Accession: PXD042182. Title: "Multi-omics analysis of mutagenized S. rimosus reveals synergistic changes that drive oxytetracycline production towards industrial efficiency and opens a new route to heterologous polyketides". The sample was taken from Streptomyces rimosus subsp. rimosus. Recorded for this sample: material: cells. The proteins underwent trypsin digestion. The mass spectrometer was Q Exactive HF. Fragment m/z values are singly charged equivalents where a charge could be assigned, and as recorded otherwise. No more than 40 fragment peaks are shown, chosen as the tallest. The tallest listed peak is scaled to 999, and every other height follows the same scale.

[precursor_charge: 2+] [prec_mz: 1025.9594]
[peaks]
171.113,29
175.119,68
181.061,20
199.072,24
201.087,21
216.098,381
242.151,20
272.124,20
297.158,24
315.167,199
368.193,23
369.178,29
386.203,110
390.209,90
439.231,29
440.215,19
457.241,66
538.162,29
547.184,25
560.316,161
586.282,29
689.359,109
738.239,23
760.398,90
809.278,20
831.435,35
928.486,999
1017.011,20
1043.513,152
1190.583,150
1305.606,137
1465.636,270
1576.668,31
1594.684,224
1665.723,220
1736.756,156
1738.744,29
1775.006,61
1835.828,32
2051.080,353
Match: SQVAAEC(+57.02)DFDPAAEGLSQR - 99%
PTMs: carbamidomethylation on C7; Molecular formula: C84H131N25O33S; Theoretical neutral mass: 2049.9062 Da; Precursor mass error: -0.9 ppm; Cleavages seen: 15 of 18; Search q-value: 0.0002; Stretches of unproven order: S1-Q2, G15-L16, S17-Q18
Ions assigned:
175.119  y1 +R
390.209  y3 +SQ
560.316  y5 +GL
689.359  y6 +E
760.398  y7 +A
831.435  y8 +A
928.486  y9 +P
1043.513  y10 +D
1190.583  y11 +F
1305.606  y12 +D
1465.636  y13 +C(+57.02)
1594.684  y14 +E
1665.723  y15 +A
1736.756  y16 +A
1835.828  y17 +V
216.098  b2 +SQ
315.167  b3 +V
386.203  b4 +A
457.241  b5 +A
586.282  b6 +E
1576.668  y14-H2O
199.072  b2-NH3
297.158  b3-H2O
368.193  b4-H2O
369.178  b4-NH3
439.231  b5-H2O
440.215  b5-NH3
171.113  internal VA
201.087  internal AE
242.151  internal VAA
272.124  internal AAE
538.162  internal C(+57.02)DFD